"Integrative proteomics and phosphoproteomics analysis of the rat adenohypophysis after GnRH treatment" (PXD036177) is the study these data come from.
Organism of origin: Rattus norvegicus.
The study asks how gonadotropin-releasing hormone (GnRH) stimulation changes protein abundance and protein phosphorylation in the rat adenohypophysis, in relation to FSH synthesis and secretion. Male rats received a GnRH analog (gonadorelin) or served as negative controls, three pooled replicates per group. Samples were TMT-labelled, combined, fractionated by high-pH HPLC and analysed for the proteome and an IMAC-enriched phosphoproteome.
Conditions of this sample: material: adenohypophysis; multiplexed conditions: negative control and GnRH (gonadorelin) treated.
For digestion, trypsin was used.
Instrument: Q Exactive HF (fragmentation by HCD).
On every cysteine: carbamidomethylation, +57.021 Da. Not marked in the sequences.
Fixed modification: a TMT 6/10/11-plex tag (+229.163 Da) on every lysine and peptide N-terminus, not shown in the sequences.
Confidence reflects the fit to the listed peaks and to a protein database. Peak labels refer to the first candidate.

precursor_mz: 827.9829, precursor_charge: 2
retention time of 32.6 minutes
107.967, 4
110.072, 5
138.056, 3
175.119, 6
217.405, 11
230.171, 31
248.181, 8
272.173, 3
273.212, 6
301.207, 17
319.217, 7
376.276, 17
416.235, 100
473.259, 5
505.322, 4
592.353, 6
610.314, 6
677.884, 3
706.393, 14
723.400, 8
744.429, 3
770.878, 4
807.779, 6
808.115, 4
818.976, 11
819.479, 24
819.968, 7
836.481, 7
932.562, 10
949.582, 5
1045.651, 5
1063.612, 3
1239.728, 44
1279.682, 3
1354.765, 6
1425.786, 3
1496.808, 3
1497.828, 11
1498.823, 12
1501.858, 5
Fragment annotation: immonium H 110.072, tag ion 230.171, a1 273.212, b1 301.207, y1 376.276, b2 416.235, b3 473.259, y2 505.322, y3 592.353, b4 610.314, y10^2 677.884, y4 706.393, b5 723.400, prec-18^2 818.976, y5 819.479, b6 836.481, y6 932.562, b7 949.582, y7 1045.651, b8 1063.612, y9 1239.728, b10 1279.682, y10 1354.765
Suggested sequence: AN(deam)GHLLLNSEK (prob. 99%)
Modifications: deamidation on N2; Error: +3.4 ppm; Share of listed intensity explained: 77%; Bonds covered: 10 of 10; Measured neutral mass: 1653.951 Da